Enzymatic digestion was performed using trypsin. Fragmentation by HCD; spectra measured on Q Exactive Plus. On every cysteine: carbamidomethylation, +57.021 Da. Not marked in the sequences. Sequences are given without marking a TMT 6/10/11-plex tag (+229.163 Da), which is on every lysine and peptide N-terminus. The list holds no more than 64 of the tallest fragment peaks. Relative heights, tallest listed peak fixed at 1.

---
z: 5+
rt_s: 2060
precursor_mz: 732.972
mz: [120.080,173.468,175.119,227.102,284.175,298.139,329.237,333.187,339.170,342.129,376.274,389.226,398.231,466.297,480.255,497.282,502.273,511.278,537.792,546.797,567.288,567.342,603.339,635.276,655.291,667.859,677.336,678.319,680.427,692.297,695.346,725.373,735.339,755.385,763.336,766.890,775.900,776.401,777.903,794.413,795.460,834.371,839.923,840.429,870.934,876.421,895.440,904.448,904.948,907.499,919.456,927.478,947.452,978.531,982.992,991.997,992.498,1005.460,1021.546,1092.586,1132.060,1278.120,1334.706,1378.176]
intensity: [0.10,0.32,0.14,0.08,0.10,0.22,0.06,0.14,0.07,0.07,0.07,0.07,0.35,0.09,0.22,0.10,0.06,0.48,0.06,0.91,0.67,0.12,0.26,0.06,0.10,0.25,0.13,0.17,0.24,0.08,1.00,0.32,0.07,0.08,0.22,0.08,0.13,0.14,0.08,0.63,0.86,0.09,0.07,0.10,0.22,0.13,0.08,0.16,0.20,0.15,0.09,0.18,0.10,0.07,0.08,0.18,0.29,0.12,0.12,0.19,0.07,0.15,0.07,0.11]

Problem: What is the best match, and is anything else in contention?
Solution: VHTIDPEALEDTQELADRYEQALVQSFASR
Confidence: near certain, 99%

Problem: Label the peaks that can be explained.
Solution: y1+ = 175.12 | y3+ = 333.19 | y4+ = 480.26 | y5+ = 567.29 | y6+ = 695.35 | y7+ = 794.41 | y8+ = 907.50 | y9+ = 978.53 | y13++ = 777.90 | y15++ = 870.93 | y16++ = 927.48 | y17++ = 992.00 | b1+ = 329.24 | b2+ = 466.30 | b3+ = 567.34 | b3++ = 284.18 | b4+ = 680.43 | b5+ = 795.46 | b5++ = 398.23 | b7+ = 1021.55 | b7++ = 511.28 | b8+ = 1092.59 | b8++ = 546.80 | b9++ = 603.34 | b10+ = 1334.71 | b10++ = 667.86 | b11++ = 725.37 | b12++ = 775.90 | b13++ = 839.92 | b14++ = 904.45 | b20++ = 1278.12 | y6-H2O+ = 677.34 | y6-NH3+ = 678.32 | y6-H2O++ = 339.17 | y7-H2O+ = 776.40 | y17-H2O++ = 982.99 | b5-H2O++ = 389.23 | b7-H2O++ = 502.27 | b8-H2O++ = 537.79 | b12-H2O++ = 766.89 | b14-H2O++ = 895.44 | int PE = 227.10 | int PEA = 298.14 | int DPE = 342.13 | int PEALED = 655.29 | imm(F) = 120.08 | b13++ isotope = 840.43 | b14++ isotope = 904.95 | y17++ isotope = 992.50

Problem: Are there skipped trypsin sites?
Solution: Cleavage was missed after R18, for a total of 1.

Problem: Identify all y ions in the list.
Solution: y1, y3, y4, y5, y6, y7, y8, y9, y13, y15, y16 and y17.